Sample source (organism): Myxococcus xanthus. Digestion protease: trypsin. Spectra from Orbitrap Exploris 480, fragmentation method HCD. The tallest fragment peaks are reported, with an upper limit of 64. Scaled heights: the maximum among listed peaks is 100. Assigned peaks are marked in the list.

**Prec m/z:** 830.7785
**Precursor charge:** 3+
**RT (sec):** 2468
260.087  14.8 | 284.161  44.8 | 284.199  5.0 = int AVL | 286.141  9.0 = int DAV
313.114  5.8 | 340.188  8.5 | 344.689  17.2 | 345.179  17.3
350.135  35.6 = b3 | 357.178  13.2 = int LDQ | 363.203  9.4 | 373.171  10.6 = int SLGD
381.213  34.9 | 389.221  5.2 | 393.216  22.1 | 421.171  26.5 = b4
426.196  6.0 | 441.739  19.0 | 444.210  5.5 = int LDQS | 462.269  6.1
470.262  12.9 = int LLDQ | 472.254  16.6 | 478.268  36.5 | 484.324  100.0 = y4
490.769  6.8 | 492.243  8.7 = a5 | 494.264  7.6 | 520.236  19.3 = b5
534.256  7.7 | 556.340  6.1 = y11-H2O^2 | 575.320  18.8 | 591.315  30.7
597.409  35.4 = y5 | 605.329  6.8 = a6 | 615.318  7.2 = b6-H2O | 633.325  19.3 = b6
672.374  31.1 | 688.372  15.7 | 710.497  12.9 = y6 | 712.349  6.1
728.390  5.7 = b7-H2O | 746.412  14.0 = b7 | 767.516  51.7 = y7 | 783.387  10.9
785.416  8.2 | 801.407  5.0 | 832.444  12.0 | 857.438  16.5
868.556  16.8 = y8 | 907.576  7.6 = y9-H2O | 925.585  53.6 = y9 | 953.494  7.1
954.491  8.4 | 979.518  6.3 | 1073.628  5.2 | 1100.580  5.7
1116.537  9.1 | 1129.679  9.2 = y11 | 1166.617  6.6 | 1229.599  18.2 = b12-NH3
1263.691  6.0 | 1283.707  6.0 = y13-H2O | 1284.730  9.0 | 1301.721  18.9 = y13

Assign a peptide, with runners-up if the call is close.
AYDAVLLDQSLGDGFGTGLIPLVR
Estimated confidence: 99%

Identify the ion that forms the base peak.
The m/z 484.324 peak is y4, meaning the last 4 residues (PLVR), charge 1+.

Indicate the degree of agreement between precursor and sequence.
Compared with the calculated m/z (830.7795), the error amounts to -1.2 ppm.

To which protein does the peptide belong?
RedF (redF, Q5U9F3), residues 54 to 77.